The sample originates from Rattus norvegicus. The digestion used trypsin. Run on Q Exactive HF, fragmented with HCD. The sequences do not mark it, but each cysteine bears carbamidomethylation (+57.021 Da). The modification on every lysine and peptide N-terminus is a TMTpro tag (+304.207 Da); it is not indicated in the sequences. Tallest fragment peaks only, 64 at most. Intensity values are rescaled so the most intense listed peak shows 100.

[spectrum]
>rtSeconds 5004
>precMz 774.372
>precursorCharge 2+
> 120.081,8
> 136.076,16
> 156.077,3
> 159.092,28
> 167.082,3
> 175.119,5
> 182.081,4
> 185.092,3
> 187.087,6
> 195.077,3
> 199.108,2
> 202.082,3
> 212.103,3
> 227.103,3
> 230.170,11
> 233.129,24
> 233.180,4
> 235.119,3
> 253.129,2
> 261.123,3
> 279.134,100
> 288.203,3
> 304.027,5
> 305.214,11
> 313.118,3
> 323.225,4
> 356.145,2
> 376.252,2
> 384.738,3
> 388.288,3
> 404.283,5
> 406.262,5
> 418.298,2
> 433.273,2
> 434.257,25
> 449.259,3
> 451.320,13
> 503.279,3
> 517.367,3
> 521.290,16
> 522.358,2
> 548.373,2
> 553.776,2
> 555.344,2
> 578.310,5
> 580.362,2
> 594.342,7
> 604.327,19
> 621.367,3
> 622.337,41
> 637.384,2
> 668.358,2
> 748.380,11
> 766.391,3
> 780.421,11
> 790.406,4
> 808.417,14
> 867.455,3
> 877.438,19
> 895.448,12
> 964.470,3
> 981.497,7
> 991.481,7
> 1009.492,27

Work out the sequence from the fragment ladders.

Neutral mass 1546.729 Da (precursor m/z 774.372, 2+).

b ladder, read from the N-terminal end, beginning with a proton (1.007):
b1 434.257: +433.250 = E with the terminal +304.21
b2 521.290: +87.033 = S
b3 622.337: +101.047 = T
b4 808.417: +186.080 = W
b5 895.448: +87.031 = S
b6 1009.492: +114.044 = N
How far from the last b ion to MH+ minus water? 520.23 = a gap (residues unknown)

Reading, N- to C-terminus: ESTWSN[520.23 Da] (unresolved stretches are given as masses).

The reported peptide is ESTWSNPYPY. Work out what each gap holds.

PYPY weighs 520.232, for the gap of 520.23.
Whole peptide: calculated 1546.726 Da, measured 1546.729.

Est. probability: 99%
Ions assigned: y1 (182.081) | y2 (279.134) | b1 (434.257) | b2 (521.290) | b3 (622.337) | b4 (808.417) | b5 (895.448) | b6 (1009.492) | y2-H2O (261.123) | b2-H2O (503.279) | b3-H2O (604.327) | b4-H2O (790.406) | b5-H2O (877.438) | b6-H2O (991.481) | a1 (406.262) | a3 (594.342) | a4 (780.421) | a5 (867.455) | a6 (981.497) | int. SN (202.082) | int. NP (212.103) | Y immonium (136.076) | W immonium (159.092) | tag ion (305.214)